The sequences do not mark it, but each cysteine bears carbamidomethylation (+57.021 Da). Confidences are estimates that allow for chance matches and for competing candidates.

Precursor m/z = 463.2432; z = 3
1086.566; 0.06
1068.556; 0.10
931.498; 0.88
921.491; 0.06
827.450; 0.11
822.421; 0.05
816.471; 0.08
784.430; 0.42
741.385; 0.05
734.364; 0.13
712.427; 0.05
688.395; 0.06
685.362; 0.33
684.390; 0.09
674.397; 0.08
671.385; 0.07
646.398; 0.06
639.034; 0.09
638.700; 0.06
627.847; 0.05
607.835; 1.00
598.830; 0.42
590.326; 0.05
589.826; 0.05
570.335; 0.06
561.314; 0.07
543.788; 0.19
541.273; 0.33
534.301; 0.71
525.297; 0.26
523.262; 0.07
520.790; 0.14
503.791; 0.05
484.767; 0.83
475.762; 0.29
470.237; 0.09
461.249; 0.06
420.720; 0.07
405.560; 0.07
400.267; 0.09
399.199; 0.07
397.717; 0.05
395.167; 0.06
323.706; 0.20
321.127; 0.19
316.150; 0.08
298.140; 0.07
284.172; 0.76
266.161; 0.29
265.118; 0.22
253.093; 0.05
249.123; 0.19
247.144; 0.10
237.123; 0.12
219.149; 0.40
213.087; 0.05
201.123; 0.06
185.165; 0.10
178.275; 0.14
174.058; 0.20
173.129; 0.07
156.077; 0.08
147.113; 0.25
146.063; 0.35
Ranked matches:
1. [Acetyl]-MFVARSIAADHK [confident]
Molecular formula: C61H98N18O17S; Calculated monoisotopic mass: 1386.7078 Da; Precursor mass error: -0.0 ppm; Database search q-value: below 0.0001; Measured neutral mass: 1386.708 Da; Order taken from the database: A4-R5
Fragment ions: 607.835 y11++, 484.767 y9++, 284.172 y2+, 534.301 y10++, 598.830 y11-H2O++, 219.149 internal-FV-CO, 146.063 a1+, 541.273 y5+, 475.762 y9-H2O++, 266.161 y2-H2O+, 525.297 y10-H2O++, 147.113 y1+, 174.058 b1+, 321.127 b2+, 734.364 b6+, 247.144 internal-FV, 470.237 y4+, 173.129 internal-SI-CO, 523.262 y5-H2O+, 405.560 y11+++, 399.199 y3+, 395.167 internal-AADH, 201.123 internal-SI, 741.385 y7+, 253.093 internal-DH

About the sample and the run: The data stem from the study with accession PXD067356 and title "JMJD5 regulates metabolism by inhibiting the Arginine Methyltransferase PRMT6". Species in the dataset: Homo sapiens and Mus musculus. Sample details: genotype: JMJD5 wild type. Protease for the digest: trypsin. These are HCD spectra acquired on Orbitrap Fusion Lumos.